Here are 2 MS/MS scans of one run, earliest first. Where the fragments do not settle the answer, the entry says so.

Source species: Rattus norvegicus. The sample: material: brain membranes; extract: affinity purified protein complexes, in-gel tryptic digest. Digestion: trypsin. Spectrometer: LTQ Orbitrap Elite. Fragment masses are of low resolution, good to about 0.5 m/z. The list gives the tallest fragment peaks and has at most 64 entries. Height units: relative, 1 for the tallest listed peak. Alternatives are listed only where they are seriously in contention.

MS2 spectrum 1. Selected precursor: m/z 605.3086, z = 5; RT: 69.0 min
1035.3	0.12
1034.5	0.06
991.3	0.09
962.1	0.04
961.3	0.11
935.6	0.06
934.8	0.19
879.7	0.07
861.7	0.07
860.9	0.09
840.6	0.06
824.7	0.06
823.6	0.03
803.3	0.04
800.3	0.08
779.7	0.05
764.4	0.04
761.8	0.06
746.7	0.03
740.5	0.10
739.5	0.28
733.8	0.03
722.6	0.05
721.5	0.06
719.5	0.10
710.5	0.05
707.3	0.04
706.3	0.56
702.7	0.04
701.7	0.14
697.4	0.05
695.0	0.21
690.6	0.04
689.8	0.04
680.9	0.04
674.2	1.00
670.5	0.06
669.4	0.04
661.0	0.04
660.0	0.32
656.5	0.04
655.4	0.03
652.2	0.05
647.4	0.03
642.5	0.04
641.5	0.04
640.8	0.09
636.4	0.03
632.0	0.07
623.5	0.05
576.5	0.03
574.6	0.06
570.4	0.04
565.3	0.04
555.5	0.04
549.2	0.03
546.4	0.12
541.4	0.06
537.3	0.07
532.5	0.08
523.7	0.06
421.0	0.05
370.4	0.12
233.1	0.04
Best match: not identified

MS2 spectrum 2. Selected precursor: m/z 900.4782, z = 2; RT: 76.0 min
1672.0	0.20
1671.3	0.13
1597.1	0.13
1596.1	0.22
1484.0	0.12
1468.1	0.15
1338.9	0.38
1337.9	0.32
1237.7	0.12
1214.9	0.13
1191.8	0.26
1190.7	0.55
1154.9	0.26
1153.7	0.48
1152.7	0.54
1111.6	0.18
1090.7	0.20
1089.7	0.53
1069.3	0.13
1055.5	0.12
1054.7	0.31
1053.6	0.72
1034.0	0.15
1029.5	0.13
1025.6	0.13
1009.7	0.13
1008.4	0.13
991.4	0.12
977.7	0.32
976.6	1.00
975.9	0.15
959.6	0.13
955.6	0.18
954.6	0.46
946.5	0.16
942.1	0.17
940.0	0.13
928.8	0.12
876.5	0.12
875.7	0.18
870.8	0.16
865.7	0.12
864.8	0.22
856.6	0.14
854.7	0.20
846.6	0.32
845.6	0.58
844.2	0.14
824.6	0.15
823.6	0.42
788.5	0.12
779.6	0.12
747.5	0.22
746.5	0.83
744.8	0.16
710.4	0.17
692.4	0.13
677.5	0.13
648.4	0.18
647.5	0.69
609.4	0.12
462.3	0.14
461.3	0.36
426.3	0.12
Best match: no confident match